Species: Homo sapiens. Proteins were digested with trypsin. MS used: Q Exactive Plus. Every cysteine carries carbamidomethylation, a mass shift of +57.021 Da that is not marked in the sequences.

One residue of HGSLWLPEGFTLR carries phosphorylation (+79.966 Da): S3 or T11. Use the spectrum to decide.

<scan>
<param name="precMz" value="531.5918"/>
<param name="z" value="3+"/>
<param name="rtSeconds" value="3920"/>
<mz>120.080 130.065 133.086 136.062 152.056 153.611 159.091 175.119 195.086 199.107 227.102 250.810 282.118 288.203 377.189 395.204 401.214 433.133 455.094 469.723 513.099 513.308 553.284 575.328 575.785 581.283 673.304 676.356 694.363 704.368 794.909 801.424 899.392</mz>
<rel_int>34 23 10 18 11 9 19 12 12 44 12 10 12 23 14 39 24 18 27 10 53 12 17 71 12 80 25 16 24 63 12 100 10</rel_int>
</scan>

site: T11 | peptide: HGSLWLPEGFT(ph)LR. ion(s): b4 at 395.204, b5 at 581.283 and y5 at 673.304 | fits: T11 | does not fit: S3.

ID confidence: 99%
Identified fragments:
120.080: imm F
159.091: imm W
175.119: y1
195.086: b2
199.107: internal PE-CO
227.102: internal PE
282.118: b3
288.203: y2
377.189: b4-H2O
395.204: b4
401.214: y7-H3PO4(2+)
553.284: a5
575.328: y5-H3PO4
581.283: b5
673.304: y5
676.356: b6-H2O
694.363: b6
704.368: y6-H3PO4
801.424: y7-H3PO4
899.392: y7